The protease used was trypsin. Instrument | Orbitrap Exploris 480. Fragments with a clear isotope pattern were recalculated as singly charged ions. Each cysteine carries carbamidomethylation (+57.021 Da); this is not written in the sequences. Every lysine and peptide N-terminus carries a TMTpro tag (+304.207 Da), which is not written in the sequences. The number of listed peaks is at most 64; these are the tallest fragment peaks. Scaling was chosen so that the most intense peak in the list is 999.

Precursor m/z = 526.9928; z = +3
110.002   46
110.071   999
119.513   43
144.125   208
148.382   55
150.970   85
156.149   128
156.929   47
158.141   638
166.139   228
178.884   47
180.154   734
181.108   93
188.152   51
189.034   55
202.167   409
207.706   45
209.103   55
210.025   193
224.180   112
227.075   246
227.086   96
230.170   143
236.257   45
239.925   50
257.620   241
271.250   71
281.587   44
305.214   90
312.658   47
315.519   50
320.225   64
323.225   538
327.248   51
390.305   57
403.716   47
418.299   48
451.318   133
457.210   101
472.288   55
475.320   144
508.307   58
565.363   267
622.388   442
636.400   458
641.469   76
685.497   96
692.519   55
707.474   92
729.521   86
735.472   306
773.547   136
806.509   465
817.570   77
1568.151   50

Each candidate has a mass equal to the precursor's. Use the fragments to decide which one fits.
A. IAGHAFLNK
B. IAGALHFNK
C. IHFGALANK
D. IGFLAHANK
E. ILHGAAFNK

Option D. Matches among the b and y ions: 3 for A, 3 for B, 5 for C, 9 for D and 3 for E.

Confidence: very strong, 99%
Annotation: y1 451.32; y2 565.36; y3 636.40; b1 418.30; b2 475.32; b3 622.39; b4 735.47; b5 806.51; b6^2 472.29; a1 390.31; a4 707.47; imm. H 110.07; tag ion 305.21